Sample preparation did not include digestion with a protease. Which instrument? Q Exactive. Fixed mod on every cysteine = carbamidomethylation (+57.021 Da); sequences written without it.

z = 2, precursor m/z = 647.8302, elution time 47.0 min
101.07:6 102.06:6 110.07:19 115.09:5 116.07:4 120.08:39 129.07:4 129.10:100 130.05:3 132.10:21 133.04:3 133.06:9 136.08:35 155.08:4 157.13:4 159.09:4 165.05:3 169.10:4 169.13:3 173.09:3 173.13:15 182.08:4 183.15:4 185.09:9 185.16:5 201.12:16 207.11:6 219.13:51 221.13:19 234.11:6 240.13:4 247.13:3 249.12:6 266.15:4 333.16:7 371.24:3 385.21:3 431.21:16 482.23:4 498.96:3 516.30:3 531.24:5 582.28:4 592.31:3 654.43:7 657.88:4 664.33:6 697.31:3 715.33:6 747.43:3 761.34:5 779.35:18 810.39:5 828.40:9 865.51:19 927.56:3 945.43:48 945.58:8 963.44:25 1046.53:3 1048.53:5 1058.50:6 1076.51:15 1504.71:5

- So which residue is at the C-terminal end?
  Residue: leucine or isoleucine (L/I).

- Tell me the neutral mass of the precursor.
  Take the m/z, subtract 1.00728, multiply what remains by 2, and you get 1293.646 Da.

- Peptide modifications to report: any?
  No, none.

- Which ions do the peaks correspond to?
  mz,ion
219.13,y2
945.43,b9-H2O
120.08,imm. F
963.44,b9
132.10,y1
221.13,a2
779.35,b7
201.12,y2-H2O
1076.51,b10
185.09,internal-PS
664.33,b6
1058.50,b10-H2O
249.12,b2
761.34,b7-H2O
1048.53,a10
482.23,b9++
582.28,b11++
155.08,internal-TA-H2O
516.30,y5
173.09,internal-TA
1046.53,y10
385.21,internal-PSLS

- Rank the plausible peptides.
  {"TFKTADDPSLSL": "99%"}